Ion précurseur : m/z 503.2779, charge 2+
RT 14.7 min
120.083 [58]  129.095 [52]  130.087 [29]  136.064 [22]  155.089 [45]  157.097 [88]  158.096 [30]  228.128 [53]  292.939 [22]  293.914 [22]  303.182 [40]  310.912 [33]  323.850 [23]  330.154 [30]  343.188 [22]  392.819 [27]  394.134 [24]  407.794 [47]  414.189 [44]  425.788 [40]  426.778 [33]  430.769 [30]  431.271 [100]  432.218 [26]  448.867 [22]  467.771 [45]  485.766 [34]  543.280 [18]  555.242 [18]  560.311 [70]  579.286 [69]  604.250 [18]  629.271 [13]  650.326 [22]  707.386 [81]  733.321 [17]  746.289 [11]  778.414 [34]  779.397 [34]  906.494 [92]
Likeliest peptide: VGAAFEAGRK - 99%
Chemical formula: C44H72N14O13
Monoisotopic mass: 1004.5403 Da
Precursor mass error: +0.9 ppm
Matched intensity: 37%
Bonds covered: 6 of 9
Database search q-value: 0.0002
Protein: Glutamyl-tRNA(Gln) amidotransferase subunit A (gatA, Q8NR17)
Species: Corynebacterium glutamicum
Neutral mass: 1004.541 Da
What each peak is: 431.271 (y4), 906.494 (y9), 157.097 (b2), 707.386 (y6), 560.311 (y5), 120.083 (imm F), 778.414 (y7), 130.087 (y1-NH3), 543.280 (y5-NH3)

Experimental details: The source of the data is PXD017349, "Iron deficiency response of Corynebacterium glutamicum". The sample was obtained from Corynebacterium glutamicum ATCC 13032. The study examines how the soil bacterium Corynebacterium glutamicum adjusts its proteome to iron limitation during growth in glucose minimal medium. Wild-type cells were grown with regular (36 µM) or low (1 µM) iron in biological triplicates, with technical replicates, and harvested in late exponential phase. They were analysed by shotgun nanoLC-MS/MS and SWATH-MS quantification. Cells disrupted by bead beating; soluble proteins digested in solution with trypsin; ultrafiltered through a 10 kDa filter; nanoLC-MS/MS shotgun (DDA) and SWATH-MS on a TripleTOF 6600. Recorded for this sample: strain: ATCC 13032; genotype: wild type; material: cells; medium: glucose minimal medium; time: late exponential phase; treatment: regular iron; dose: 36 µM iron. The proteins had been digested by trypsin. Mass spectrometer: TripleTOF 6600.